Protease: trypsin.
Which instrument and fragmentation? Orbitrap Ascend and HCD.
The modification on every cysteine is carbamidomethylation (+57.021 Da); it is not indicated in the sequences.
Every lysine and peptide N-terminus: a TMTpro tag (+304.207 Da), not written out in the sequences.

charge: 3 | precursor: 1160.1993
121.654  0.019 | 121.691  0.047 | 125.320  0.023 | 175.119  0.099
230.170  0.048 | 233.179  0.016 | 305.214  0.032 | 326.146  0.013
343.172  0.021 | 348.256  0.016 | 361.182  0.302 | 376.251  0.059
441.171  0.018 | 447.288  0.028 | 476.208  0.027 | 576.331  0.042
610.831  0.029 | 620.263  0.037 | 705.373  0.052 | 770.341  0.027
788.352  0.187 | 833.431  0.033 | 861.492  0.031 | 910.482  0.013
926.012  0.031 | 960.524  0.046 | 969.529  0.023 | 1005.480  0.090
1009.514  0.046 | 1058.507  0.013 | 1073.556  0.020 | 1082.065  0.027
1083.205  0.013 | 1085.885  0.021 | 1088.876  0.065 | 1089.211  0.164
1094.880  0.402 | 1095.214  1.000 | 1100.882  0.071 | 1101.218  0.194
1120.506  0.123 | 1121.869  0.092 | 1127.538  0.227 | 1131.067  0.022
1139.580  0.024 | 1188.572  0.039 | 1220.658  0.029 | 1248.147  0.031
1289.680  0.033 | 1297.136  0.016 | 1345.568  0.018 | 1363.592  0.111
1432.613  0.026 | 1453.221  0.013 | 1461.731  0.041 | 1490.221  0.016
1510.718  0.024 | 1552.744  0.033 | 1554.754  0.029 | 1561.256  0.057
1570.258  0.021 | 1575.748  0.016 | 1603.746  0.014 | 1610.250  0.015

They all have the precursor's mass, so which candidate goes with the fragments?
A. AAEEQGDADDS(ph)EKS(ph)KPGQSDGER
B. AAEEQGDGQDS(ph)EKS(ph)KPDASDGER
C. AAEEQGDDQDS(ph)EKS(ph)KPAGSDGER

Option: C; peptide: AAEEQGDDQDS(ph)EKS(ph)KPAGSDGER.

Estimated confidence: 0.99
Interpreted peaks:
- 175.119: y1
- 305.214: intact tag
- 343.172: y3-H2O
- 348.256: a1
- 361.182: y3
- 376.251: b1
- 447.288: b2
- 476.208: y4
- 576.331: b3
- 610.831: y9(2+)
- 620.263: y6
- 705.373: b4
- 770.341: y8-H2O
- 788.352: y8
- 833.431: b5
- 861.492: y11-H3PO4(2+)
- 910.482: y11(2+)
- 926.012: y12-H3PO4(2+)
- 1005.480: b7
- 1009.514: y13-H3PO4(2+)
- 1058.507: y13(2+)
- 1120.506: b8
- 1127.538: parent-H3PO4(3+)
- 1188.572: y16-H3PO4(2+)
- 1220.658: y9
- 1289.680: y10-H3PO4
- 1297.136: b15-H3PO4(2+)
- 1363.592: b10
- 1432.613: b11-H3PO4
- 1510.718: b20-H3PO4(2+)
- 1603.746: b22-H3PO4(2+)